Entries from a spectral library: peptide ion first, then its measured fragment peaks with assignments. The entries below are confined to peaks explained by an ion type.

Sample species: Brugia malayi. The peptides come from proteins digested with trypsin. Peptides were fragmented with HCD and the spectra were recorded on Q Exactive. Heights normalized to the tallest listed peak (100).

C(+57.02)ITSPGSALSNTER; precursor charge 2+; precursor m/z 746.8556
(102.0549, 4) "Imm-E"
(133.0425, 25) "a1"
(155.0808, 8) "int PG"
(157.0965, 3) "int SP-CO"
(158.0916, 4) "y1-NH3"
(175.1181, 17) "y1"
(185.0913, 3) "int SP"
(187.1433, 5) "int IT-CO"
(197.1276, 4) "int IT-H2O"
(198.0867, 4) "int NT-H2O"
(215.1377, 7) "int IT"
(216.0960, 3) "int NT"
(224.1019, 7) "int SPG-H2O"
(242.1123, 11) "int SPG"
(246.1258, 100) "a2"
(274.1205, 27) "b2"
(313.1493, 6) "int PGSA"
(357.1569, 11) "b3-H2O"
(375.1677, 16) "b3"
(405.2073, 3) "y3"
(444.1895, 11) "b4-H2O"
(462.1987, 7) "b4"
(502.2252, 3) "y4-NH3"
(516.2577, 10) "y10^2"
(606.2810, 10) "y5"
(719.3640, 5) "y6"
(737.8447, 5) "p-H2O^2"
(738.3475, 5) "p-H2O^2 isotope"
(790.4029, 7) "y7"
(877.4298, 4) "y8"
(934.4532, 11) "y9"
(1013.4969, 3) "y10-H2O"
(1031.5070, 56) "y10"
(1118.5405, 15) "y11"
(1219.5859, 30) "y12"
Confidence in the match: 0.99